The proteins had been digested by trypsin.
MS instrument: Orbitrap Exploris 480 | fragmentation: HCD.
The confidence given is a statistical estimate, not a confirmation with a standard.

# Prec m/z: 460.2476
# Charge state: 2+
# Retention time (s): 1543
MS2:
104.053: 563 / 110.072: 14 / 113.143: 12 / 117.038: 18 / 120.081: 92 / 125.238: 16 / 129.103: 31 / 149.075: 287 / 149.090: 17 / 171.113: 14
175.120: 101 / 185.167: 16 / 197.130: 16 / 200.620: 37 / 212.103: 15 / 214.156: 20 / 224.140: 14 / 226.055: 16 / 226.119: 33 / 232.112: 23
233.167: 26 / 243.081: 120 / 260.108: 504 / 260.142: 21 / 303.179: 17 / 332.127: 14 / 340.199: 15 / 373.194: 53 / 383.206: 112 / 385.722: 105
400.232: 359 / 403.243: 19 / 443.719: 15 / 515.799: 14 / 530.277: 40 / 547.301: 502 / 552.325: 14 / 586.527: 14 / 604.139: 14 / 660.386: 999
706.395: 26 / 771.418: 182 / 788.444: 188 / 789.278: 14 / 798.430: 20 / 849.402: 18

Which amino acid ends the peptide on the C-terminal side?
Arginine, i.e. R.

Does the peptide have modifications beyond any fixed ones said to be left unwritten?
None.

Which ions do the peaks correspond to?
y5 660.386, immonium M 104.053, b2 260.108, y4 547.301, y3 400.232, y6 788.444, y6-NH3 771.418, b2-NH3 243.081, y3-NH3 383.206, y1 175.120, immonium F 120.081, b3 373.194, y4-NH3 530.277, internal-PQ 226.119, a2 232.112, y2 303.179

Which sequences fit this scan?
  MQIFPQR - 99%

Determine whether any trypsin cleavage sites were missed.
Missed cleavages: none.

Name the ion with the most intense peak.
m/z 660.386: y5, the last 5 residues (IFPQR), charge 1+.

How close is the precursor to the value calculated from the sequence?
m/z calculated: 460.2446. Resulting error: +6.6 ppm.

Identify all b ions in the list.
b2 and b3.